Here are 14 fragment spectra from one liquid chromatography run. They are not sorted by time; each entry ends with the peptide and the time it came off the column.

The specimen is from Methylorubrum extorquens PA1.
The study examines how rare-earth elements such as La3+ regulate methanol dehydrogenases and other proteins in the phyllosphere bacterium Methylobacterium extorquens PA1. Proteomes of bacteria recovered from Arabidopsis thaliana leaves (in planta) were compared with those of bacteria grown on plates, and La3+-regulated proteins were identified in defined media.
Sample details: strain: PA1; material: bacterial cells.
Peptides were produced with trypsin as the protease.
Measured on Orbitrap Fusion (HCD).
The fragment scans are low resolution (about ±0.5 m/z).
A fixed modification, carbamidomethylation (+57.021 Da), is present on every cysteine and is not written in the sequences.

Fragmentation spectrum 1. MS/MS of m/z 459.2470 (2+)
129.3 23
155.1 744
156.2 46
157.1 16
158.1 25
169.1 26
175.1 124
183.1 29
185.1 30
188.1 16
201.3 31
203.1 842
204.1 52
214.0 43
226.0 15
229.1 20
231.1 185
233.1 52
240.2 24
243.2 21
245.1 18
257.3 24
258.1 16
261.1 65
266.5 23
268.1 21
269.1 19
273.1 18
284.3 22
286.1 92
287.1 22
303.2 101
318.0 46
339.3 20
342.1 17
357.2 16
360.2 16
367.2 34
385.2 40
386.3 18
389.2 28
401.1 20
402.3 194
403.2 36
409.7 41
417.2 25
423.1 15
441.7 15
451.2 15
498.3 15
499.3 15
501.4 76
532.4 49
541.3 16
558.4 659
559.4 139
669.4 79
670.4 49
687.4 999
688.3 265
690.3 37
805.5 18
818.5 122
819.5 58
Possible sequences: {"VMEGVVQR": 0.99}
Peaks accounted for: 158.1 y1-NH3; 175.1 y1; 203.1 a2; 231.1 b2; 303.2 y2; 385.2 y3-NH3; 389.2 a4; 402.3 y3; 403.2 y3 iso1; 417.2 b4; 501.4 y4; 558.4 y5; 559.4 y5 iso1; 669.4 y6-H2O; 687.4 y6; 688.3 y6 iso1; 818.5 y7; 819.5 y7 iso1
Recorded at 25.5 min

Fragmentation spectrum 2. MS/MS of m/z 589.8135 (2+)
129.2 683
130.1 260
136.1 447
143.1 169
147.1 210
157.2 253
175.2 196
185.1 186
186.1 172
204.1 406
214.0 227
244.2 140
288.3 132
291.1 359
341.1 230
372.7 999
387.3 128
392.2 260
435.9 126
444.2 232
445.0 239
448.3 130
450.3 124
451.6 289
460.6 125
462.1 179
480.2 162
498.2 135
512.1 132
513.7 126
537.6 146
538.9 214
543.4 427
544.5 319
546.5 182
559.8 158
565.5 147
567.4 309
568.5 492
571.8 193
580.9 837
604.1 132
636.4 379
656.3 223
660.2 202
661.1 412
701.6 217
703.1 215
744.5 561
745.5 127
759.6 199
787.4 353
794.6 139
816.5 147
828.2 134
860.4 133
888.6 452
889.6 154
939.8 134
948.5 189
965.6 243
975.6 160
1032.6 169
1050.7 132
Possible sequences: {"GRITDLMTSGK": 0.99}
Peaks accounted for: 129.2 y1-H2O; 147.1 y1; 204.1 y2; 214.0 b2; 291.1 y3; 392.2 y4; 543.4 b5; 580.9 parent-H2O^2; 636.4 y6; 656.3 b6; 787.4 b7; 888.6 b8; 889.6 b8 iso1; 948.5 y9-NH3; 965.6 y9; 975.6 b9; 1032.6 b10
Recorded at 35.5 min

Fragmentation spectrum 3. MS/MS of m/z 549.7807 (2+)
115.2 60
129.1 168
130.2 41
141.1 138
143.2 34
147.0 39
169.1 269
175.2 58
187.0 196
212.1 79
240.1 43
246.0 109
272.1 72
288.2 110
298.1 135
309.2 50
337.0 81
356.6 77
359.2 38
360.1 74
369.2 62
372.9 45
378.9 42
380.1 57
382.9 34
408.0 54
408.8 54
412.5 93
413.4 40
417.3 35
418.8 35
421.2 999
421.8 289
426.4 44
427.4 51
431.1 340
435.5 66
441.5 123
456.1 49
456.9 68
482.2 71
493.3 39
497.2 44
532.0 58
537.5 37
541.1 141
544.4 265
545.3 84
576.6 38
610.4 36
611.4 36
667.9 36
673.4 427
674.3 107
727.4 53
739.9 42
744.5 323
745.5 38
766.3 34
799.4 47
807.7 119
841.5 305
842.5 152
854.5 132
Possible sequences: {"EGAPAELANAR": 0.99}
Peaks accounted for: 169.1 b2-H2O; 175.2 y1; 187.0 b2; 240.1 b3-H2O; 246.0 y2; 337.0 b4-H2O or y6^2; 360.1 y3; 412.5 y8-H2O^2; 421.2 y8^2; 426.4 b5; 431.1 y4; 541.1 parent-H2O^2; 544.4 y5; 545.3 y5 iso1; 673.4 y6; 674.3 y6 iso1; 727.4 y7-NH3; 744.5 y7; 745.5 y7 iso1; 841.5 y8; 842.5 y8 iso1
Recorded at 28.7 min

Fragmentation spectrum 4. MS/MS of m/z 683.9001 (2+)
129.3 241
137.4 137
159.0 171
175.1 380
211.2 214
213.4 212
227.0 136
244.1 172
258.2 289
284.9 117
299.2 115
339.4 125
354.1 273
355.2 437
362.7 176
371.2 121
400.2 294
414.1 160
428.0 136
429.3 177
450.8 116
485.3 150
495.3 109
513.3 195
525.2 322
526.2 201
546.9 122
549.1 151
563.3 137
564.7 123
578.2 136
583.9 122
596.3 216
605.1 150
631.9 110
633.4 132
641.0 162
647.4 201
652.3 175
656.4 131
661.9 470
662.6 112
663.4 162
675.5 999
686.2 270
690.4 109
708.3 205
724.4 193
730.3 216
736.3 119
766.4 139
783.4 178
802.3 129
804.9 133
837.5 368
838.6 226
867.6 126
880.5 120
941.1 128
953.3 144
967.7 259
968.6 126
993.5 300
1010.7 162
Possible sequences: {"TGVVGVLQGRPGAR": 0.99}
Peaks accounted for: 159.0 b2; 175.1 y1; 258.2 b3; 371.2 y7^2; 400.2 y4; 428.0 y8^2; 485.3 a6; 495.3 b6-H2O; 513.3 b6; 596.3 y6-NH3; 605.1 y12^2; 633.4 y13^2; 724.4 y7-NH3; 837.5 y8-NH3; 838.6 y8-NH3 iso1; 967.7 b10; 968.6 b10 iso1; 993.5 y10-NH3; 1010.7 y10
Recorded at 34.9 min

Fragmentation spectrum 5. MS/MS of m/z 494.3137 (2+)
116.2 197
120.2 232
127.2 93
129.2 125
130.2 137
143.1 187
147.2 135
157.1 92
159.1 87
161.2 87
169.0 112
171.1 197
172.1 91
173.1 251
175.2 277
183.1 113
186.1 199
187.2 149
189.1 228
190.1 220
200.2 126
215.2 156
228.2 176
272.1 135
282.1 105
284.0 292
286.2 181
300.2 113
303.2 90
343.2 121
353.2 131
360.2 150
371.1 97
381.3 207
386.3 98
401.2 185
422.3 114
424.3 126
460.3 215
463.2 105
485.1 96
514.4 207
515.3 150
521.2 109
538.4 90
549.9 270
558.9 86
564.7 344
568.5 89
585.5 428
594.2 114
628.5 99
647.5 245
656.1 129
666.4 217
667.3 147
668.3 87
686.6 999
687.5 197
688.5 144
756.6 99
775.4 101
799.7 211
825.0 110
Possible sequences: {"STITALLLR": 0.99}
Peaks accounted for: 157.1 y1-H2O; 161.2 a2; 171.1 b2-H2O; 175.2 y1; 189.1 b2; 514.4 y4; 585.5 y5; 686.6 y6; 687.5 y6 iso1; 799.7 y7
Recorded at 68.6 min

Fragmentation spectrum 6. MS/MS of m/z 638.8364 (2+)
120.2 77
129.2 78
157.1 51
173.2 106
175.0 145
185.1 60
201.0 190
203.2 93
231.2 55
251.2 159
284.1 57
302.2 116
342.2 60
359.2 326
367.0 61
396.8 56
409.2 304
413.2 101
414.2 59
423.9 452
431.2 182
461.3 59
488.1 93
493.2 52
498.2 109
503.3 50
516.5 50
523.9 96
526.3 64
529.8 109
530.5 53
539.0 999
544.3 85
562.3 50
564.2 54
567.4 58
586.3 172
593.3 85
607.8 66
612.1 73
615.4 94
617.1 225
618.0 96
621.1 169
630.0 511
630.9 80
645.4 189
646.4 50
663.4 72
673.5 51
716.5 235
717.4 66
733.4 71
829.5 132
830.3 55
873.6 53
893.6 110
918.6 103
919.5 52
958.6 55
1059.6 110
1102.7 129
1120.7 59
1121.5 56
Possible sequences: {"AETEIAFRPSR": 0.99}
Peaks accounted for: 120.2 imm F; 157.1 y1-H2O; 173.2 a2; 175.0 y1; 201.0 b2; 284.1 b3-H2O; 302.2 b3; 342.2 y3-NH3; 359.2 y3; 413.2 b4-H2O; 423.9 y7^2; 431.2 b4; 488.1 y8^2; 498.2 y4-NH3; 526.3 b5-H2O; 529.8 y9-H2O^2; 539.0 y9^2; 544.3 b5; 615.4 b6; 630.0 parent-H2O^2; 645.4 y5-NH3; 646.4 y5-NH3 iso1; 733.4 y6; 829.5 y7-NH3; 830.3 y7-NH3 iso1; 918.6 b8; 919.5 b8 iso1; 958.6 y8-NH3; 1059.6 y9-NH3; 1102.7 b10
Recorded at 31.1 min

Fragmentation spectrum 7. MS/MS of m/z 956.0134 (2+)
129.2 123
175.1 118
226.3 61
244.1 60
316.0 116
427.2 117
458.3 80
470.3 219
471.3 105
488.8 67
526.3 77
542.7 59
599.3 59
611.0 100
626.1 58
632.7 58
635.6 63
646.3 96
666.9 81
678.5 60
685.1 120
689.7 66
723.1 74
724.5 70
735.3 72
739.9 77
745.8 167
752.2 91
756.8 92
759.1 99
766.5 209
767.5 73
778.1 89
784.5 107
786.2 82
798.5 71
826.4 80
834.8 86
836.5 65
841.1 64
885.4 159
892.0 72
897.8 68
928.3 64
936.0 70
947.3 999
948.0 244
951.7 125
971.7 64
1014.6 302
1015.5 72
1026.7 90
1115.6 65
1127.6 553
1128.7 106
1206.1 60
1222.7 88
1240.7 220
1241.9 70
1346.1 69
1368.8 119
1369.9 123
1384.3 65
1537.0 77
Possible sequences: {"QDEAVKILESEAQPVVR": 0.99}
Peaks accounted for: 175.1 y1; 244.1 b2; 427.2 b4-NH3; 470.3 y4; 526.3 b5-NH3; 685.1 y12^2; 766.5 b7-H2O; 784.5 b7; 798.5 y7; 834.8 y15^2; 885.4 y8; 892.0 y16^2; 947.3 parent-H2O^2; 1014.6 y9; 1015.5 y9 iso1; 1026.7 b9; 1127.6 y10; 1128.7 y10 iso1; 1222.7 y11-H2O; 1240.7 y11; 1368.8 y12; 1369.9 y12 iso1
Recorded at 62.9 min

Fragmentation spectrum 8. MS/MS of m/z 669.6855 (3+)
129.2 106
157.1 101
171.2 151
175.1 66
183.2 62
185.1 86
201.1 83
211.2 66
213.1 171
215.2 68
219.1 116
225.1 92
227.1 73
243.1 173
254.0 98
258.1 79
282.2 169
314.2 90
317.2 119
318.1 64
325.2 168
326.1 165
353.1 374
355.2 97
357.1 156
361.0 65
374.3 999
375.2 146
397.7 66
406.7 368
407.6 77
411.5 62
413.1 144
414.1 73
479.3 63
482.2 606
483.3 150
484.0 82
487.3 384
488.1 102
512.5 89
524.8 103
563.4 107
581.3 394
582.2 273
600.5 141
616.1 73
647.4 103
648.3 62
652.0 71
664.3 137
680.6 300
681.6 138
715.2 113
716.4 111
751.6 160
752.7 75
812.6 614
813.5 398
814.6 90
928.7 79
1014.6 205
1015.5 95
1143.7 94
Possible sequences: {"(-17.03)-QLGAEVVALESDPDLIGAAR": 0.99}
Peaks accounted for: 157.1 y1-H2O; 175.1 y1; 225.1 b2; 282.2 b3; 317.2 y3; 353.1 b4; 374.3 y4; 375.2 y4 iso1; 406.7 y8^2; 482.2 b5; 483.3 b5 iso1; 487.3 y5; 563.4 b6-H2O or y11-H2O^2; 581.3 b6; 600.5 y6; 680.6 b7; 681.6 b7 iso1; 751.6 b8; 752.7 b8 iso1; 812.6 y8; 813.5 y8 iso1; 1014.6 y10; 1015.5 y10 iso1; 1143.7 y11
Recorded at 107.2 min

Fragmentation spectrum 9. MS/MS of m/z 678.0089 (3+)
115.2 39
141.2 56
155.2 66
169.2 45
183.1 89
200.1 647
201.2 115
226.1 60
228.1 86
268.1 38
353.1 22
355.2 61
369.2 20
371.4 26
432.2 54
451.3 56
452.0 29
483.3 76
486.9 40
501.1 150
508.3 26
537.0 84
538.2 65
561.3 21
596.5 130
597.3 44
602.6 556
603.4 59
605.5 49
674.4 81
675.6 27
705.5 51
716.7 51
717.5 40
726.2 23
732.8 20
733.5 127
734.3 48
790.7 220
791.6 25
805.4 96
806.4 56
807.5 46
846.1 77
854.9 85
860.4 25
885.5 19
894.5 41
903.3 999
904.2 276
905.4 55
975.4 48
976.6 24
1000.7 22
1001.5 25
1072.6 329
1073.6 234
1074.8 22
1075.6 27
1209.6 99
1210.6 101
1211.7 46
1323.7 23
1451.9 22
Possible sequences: {"NIPQEQIHPAVMIECPR": 0.99}
Peaks accounted for: 200.1 a2; 228.1 b2; 432.2 y3; 537.0 y9^2; 561.3 y4; 596.5 y10-H2O^2 or y15-H2O^3; 602.6 y15^3; 674.4 y5; 675.6 y5 iso1; 726.2 y12^2; 790.7 y13^2; 805.4 y6; 854.9 y14^2; 903.3 y15^2; 975.4 y8; 976.6 y8 iso1; 1072.6 y9; 1073.6 y9 iso1; 1209.6 y10; 1210.6 b11-NH3; 1211.7 b11-NH3 iso1
Recorded at 53.8 min

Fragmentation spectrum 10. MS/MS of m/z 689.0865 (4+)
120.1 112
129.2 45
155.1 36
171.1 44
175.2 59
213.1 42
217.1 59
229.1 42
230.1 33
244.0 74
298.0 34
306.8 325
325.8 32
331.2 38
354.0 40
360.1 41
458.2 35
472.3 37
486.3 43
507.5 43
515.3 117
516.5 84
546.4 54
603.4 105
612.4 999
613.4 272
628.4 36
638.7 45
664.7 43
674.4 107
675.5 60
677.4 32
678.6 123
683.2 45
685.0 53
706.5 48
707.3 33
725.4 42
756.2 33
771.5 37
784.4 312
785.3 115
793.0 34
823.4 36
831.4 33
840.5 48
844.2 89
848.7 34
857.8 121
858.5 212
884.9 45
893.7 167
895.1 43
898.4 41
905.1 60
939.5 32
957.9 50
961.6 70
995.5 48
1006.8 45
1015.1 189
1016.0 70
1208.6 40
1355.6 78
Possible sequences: {"MLVDSHCHLDFPDFAQDIPGVIAR": 0.99}
Peaks accounted for: 120.1 imm F; 175.2 y1; 217.1 a2; 229.1 y2-NH3; 306.8 y6^2; 458.2 y4; 515.3 y5; 546.4 b5; 612.4 y6; 613.4 y6 iso1; 678.6 b11^2; 683.2 b6; 725.4 y7; 784.4 b13^2; 840.5 y8; 857.8 b14^2; 893.7 b15^2; 1015.1 b17^2; 1208.6 b10; 1355.6 b11
Recorded at 87.9 min

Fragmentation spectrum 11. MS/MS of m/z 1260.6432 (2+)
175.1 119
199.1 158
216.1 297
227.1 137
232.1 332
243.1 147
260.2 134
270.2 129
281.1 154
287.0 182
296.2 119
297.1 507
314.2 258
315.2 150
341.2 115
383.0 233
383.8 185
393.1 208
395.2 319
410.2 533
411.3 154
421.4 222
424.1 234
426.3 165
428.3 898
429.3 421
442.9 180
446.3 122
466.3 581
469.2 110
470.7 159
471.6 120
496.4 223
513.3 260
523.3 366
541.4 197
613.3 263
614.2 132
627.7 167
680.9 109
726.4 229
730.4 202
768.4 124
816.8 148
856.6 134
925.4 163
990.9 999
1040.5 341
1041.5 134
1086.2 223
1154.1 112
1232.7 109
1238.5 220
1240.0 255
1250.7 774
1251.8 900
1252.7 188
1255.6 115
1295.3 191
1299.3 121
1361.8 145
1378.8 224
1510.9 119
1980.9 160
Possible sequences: {"LISAGVPMNQMQPLGQELFAYGR": 0.99}
Peaks accounted for: 175.1 y1; 199.1 a2; 227.1 b2; 232.1 y2; 296.2 b3-H2O; 314.2 b3; 395.2 y3; 424.1 b5-H2O; 466.3 y4; 523.3 b6-H2O; 541.4 b6; 613.3 y5; 614.2 y5 iso1; 680.9 y12-H2O^2; 726.4 y6; 990.9 y17^2; 1040.5 y9; 1041.5 y9 iso1; 1232.7 y11-H2O; 1250.7 y11; 1251.8 parent-H2O^2; 1361.8 y12-NH3; 1378.8 y12
Recorded at 95.2 min

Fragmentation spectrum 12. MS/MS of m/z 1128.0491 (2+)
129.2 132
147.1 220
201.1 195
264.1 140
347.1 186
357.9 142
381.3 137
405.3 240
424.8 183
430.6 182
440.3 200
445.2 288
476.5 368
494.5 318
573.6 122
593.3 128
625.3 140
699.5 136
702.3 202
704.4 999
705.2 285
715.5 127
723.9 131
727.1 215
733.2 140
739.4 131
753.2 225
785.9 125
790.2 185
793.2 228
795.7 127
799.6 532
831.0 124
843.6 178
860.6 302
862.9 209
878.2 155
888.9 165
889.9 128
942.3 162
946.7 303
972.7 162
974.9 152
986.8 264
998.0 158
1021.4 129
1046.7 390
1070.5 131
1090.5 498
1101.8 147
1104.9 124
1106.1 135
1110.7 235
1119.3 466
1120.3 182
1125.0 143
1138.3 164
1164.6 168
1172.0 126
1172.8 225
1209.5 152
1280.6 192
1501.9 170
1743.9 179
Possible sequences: {"NEFDFTVKEVADGVPMSEIK": 0.99}
Peaks accounted for: 129.2 y1-H2O; 147.1 y1; 476.5 y4; 573.6 y11^2; 625.3 a5; 702.3 y13^2; 704.4 y6; 705.2 y6 iso1; 727.1 b13^2; 843.6 y8-NH3; 860.6 y8; 1046.7 y10; 1110.7 b9; 1119.3 parent-H2O^2; 1209.5 b10; 1280.6 b11; 1501.9 y14
Recorded at 80.7 min

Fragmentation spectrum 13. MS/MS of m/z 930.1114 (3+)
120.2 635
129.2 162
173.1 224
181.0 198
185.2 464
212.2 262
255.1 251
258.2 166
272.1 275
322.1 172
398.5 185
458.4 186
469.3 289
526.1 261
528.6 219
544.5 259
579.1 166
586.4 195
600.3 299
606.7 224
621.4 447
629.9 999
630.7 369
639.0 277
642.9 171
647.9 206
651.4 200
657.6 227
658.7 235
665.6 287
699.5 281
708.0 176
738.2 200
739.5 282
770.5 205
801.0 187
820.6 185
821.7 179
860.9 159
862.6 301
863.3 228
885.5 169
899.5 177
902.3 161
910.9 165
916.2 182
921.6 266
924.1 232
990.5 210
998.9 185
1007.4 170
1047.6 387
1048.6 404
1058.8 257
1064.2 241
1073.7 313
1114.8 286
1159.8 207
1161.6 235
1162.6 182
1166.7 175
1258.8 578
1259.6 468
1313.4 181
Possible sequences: {"VLTEGFHNESPTFAPNGQYVMFFR": 0.99}
Peaks accounted for: 120.2 imm F; 185.2 a2; 322.1 y2; 469.3 y3; 600.3 y4; 606.7 b11^2; 629.9 y10^2; 647.9 b12-H2O^2; 665.6 y11^2; 699.5 y5; 862.6 y6; 990.5 y7; 1047.6 y8; 1114.8 b10; 1161.6 y9; 1162.6 y9 iso1; 1258.8 y10; 1259.6 y10 iso1
Recorded at 82.9 min

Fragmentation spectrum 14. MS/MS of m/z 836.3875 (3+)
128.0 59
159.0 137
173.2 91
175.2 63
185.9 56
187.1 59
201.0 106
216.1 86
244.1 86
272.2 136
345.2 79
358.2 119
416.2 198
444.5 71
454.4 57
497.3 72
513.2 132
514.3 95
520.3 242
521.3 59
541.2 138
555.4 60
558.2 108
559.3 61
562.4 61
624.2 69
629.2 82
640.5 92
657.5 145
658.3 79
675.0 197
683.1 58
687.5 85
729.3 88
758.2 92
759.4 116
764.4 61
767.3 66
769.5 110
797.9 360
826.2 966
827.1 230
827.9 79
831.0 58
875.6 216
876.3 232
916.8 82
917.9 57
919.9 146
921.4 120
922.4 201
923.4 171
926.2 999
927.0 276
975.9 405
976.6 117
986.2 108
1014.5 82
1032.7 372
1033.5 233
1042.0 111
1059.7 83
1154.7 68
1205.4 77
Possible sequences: {"VTGWNVTVGGGMGMTHGETDTFPR": 0.99}
Peaks accounted for: 159.0 imm W; 173.2 a2; 175.2 y1; 201.0 b2; 272.2 y2; 416.2 a4; 513.2 y14^3; 520.3 y4; 521.3 y4 iso1; 558.2 b5; 657.5 b6; 658.3 b6 iso1; 675.0 y12^2; 758.2 b7; 826.2 y16^2; 875.6 y17^2; 922.4 y8; 926.2 y18^2; 975.9 y19^2; 1032.7 y20^2; 1059.7 y9
Recorded at 66.9 min